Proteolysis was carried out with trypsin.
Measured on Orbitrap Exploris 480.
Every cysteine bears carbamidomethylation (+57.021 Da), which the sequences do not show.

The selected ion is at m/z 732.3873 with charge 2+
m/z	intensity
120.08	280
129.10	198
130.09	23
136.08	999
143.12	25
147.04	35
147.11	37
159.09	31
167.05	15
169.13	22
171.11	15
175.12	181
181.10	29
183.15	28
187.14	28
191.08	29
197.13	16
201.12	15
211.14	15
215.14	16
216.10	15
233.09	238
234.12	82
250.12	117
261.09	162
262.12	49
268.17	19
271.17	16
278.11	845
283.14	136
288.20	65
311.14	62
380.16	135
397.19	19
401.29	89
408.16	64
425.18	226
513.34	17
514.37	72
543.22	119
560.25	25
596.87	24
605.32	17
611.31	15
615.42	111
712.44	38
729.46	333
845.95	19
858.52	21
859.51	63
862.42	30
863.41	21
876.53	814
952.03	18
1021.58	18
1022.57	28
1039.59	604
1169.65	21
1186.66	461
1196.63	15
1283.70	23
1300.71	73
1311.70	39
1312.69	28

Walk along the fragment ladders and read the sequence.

The neutral mass is 1462.760 Da for the 2+ precursor at m/z 732.3873.

We read the y series from the C-terminus, starting from water plus a proton (19.018):
y1 175.12: +156.10 = R
y2 288.20: +113.08 = L/I
y3 401.29: +113.09 = L/I
y4 514.37: +113.08 = L/I
y5 615.42: +101.05 = T
y6 729.46: +114.04 = N
y7 876.53: +147.07 = F
y8 1039.59: +163.06 = Y
y9 1186.66: +147.07 = F
y10 1300.71: +114.05 = N
Final y -> MH+: 163.06 = Y

Beginning at a proton (1.007), read the b ions from the N-terminus:
b2 278.11: +277.10 = a gap, perhaps N + Y
b3 425.18: +147.07 = F

The sequence assigned to this spectrum is YNFYFNTLLLR, and its computed mass is 1462.761 Da. Telling L from I takes more than these masses.

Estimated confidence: 0.99
Identified fragments: 120.08: imm. F; 136.08: imm. Y; 175.12: y1; 187.14: int. TL-CO; 197.13: int. TL-H2O; 215.14: int. TL; 216.10: int. NT; 234.12: int. NF-CO; 250.12: a2; 261.09: b2-NH3; 262.12: int. NF; 271.17: y2-NH3; 278.11: b2; 283.14: int. FY-CO; 288.20: y2; 311.14: int. FY; 397.19: a3; 401.29: y3; 408.16: b3-NH3; 425.18: b3; 514.37: y4; 615.42: y5; 712.44: y6-NH3; 729.46: y6; 858.52: y7-H2O; 859.51: y7-NH3; 876.53: y7; 1021.58: y8-H2O; 1022.57: y8-NH3; 1039.59: y8; 1186.66: y9; 1300.71: y10